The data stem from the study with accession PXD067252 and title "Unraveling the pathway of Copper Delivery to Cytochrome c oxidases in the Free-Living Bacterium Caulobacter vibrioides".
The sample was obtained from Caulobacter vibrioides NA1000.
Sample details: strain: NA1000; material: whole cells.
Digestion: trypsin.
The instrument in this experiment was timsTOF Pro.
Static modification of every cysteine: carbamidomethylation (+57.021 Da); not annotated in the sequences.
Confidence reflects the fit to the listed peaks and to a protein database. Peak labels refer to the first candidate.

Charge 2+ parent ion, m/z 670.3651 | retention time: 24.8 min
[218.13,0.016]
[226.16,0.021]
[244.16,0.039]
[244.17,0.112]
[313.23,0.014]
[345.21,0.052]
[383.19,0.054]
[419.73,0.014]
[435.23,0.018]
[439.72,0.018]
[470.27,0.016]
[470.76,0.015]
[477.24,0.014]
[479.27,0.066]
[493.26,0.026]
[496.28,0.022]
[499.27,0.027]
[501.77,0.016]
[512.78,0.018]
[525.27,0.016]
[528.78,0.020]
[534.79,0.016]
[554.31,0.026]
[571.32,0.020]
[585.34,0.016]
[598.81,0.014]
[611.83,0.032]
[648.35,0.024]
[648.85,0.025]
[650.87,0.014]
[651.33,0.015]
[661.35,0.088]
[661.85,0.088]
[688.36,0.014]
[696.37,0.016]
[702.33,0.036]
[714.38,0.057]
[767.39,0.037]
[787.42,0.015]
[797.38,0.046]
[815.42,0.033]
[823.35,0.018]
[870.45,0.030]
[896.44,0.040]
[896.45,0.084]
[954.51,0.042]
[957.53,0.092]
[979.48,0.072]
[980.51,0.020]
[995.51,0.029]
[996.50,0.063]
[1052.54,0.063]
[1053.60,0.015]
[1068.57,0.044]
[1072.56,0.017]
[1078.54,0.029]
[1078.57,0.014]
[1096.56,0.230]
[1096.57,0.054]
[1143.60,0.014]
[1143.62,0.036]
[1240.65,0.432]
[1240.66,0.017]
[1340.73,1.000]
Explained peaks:
244.17: y2
345.21: y3
688.36: y6
957.53: y8
479.27: y8²⁺
1072.56: y9
1143.60: y10
1240.65: y11
383.19: b4
496.28: b5
767.39: b7
896.45: b8
995.51: b9
1096.56: b10
226.16: y2-H2O
470.27: y8-H2O²⁺
470.76: y8-NH3²⁺
611.83: y11-H2O²⁺
439.72: b8-H2O²⁺
1078.54: b10-H2O
1068.57: a10
661.35: p-H2O²⁺
661.85: p-NH3²⁺
Peptide matches:
- VPADLRDEVTPK - 99%
PTMs: none | Precursor error: +1.0 ppm | Share of listed intensity explained: 43% | Bond coverage: 10 of 11 | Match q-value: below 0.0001 | Species: Caulobacter vibrioides | Observed mass: 1338.716 Da | Residues whose order the peaks leave open: P11-K12